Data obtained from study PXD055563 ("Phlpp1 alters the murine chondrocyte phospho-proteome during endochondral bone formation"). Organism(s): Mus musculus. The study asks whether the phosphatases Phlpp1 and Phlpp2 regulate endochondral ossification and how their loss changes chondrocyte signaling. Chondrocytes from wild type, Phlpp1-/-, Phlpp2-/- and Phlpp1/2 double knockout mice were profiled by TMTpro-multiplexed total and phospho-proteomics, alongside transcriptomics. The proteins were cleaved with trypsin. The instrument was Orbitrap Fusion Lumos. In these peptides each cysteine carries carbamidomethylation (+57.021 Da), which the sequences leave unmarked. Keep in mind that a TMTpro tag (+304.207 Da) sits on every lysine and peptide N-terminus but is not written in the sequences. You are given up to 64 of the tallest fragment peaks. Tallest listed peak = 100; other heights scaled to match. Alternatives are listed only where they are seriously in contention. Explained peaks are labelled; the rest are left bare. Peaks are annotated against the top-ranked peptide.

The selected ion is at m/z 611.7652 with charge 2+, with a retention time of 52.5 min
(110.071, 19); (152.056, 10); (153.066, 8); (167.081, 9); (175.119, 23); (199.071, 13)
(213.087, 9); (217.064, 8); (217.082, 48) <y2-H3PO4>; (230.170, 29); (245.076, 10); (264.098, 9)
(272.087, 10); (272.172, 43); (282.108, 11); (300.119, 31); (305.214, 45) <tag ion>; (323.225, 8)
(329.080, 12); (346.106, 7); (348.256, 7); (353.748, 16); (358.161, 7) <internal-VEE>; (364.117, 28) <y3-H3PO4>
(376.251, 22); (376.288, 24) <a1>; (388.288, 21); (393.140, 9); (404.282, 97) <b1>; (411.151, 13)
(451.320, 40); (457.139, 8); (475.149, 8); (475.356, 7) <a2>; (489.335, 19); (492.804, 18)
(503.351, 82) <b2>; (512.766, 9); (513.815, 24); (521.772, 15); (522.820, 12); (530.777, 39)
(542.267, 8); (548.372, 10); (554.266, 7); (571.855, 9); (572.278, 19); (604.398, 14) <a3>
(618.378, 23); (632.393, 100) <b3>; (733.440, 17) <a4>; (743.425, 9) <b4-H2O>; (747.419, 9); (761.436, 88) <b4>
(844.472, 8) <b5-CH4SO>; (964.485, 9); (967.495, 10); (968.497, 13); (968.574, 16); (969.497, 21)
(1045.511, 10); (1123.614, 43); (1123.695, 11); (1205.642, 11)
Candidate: VVEEM(+15.99)S(+79.97)E (almost certain)
PTMs: oxidation on M5 and phosphorylation on S6
Intensity explained: 42%
Cleavages seen: 4 of 6
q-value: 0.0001
From protein: H/ACA ribonucleoprotein complex subunit DKC1 (Dkc1, Q9ESX5)
Taxon: Mus musculus